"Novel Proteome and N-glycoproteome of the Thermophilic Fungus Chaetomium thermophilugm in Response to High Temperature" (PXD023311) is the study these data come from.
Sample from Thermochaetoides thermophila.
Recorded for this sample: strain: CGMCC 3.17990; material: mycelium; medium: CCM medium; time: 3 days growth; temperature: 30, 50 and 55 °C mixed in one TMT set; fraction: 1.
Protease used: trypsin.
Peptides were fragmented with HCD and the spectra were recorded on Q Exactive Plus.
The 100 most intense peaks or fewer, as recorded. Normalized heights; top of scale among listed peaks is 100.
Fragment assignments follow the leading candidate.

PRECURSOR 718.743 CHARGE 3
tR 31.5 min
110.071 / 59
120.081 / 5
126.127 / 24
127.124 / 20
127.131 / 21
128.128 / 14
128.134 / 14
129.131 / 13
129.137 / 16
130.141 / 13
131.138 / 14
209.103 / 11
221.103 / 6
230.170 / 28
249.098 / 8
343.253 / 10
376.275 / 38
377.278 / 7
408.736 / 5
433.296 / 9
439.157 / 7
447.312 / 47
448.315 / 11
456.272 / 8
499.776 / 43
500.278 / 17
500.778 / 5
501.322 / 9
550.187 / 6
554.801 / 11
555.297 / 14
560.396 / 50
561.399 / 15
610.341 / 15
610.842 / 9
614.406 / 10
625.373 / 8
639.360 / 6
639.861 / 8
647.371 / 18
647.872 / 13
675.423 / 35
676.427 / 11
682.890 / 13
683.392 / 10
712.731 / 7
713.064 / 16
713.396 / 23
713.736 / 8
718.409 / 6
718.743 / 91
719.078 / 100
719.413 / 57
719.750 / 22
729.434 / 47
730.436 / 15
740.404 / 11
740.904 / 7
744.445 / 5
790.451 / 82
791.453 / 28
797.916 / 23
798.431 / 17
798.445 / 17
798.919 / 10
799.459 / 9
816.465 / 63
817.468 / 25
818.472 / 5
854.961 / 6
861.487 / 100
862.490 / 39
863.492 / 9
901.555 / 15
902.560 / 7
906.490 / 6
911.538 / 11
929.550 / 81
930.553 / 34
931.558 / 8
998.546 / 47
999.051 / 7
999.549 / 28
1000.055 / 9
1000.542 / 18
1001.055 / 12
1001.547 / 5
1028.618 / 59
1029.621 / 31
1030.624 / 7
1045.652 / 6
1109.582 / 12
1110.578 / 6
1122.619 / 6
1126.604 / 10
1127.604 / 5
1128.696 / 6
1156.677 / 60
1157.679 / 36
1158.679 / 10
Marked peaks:
  861.487 y6
  719.078 precursor+++ isotope
  718.743 precursor+++
  790.451 y5
  929.550 b7
  816.465 b6
  1156.677 b9
  110.071 H immonium
  1028.618 b8
  719.413 precursor+++ 2nd isotope
  560.396 y3
  447.312 y2
  729.434 b5
  998.546 y7
  499.776 y7++
  862.490 y6 isotope
  376.275 y1
  1157.679 b9 isotope
  675.423 y4
  930.553 b7 isotope
  1029.621 b8 isotope
  999.549 y7 isotope
  791.453 y5 isotope
  230.170 whole tag
  817.468 b6 isotope
  126.127 reporter
  713.396 precursor-NH3+++ isotope
  797.916 b13++
  719.750 precursor+++ 3rd isotope
  127.131 reporter
  127.124 reporter
  647.371 b10++
  500.278 y7++ isotope
  713.064 precursor-NH3+++
  129.137 reporter
  730.436 b5 isotope
  901.555 a7
  561.399 y3 isotope
  555.297 y8-NH3++
  128.134 reporter
  128.128 reporter
  131.138 reporter
  130.141 reporter
  129.131 reporter
  647.872 b10++ isotope
  682.890 b11++
  1109.582 y8-NH3
  554.801 y8-H2O++
  448.315 y2 isotope
  676.427 y4 isotope
  740.404 b12++
  911.538 b7-H2O
  209.103 int(HA)
  614.406 b4
  1126.604 y8
  343.253 b1
  1158.679 b9 2nd isotope
  683.392 b11++ isotope
  501.322 b3
  863.492 y6 2nd isotope
  713.736 precursor-NH3+++ 2nd isotope
  931.558 b7 2nd isotope
  740.904 b12++ isotope
  902.560 a7 isotope
  1030.624 b8 2nd isotope
  377.278 y1 isotope
  439.157 int(HADD)
  1110.578 y8-NH3 isotope
  906.490 y15++
  1127.604 y8 isotope
  500.778 y7++ 2nd isotope
  818.472 b6 2nd isotope
Call: [+229.1629]-IGTLDSLVQHADDLAK[+229.1629]
Confidence in the match: confident, 99%
Modified residues: a TMT 6/10/11-plex tag on the N-terminus and a TMT 6/10/11-plex tag on K16 | Formula: C89[13C]8H162N22[15N]2O30 | Bonds covered: 14 of 15 | Source protein: V-type proton ATPase subunit C (CTHT_0059350, G0SEQ7) | Residues: 45-60 | Organism: Chaetomium thermophilum | Observed mass: 2153.207 Da | Stretches of unproven order: G2-T3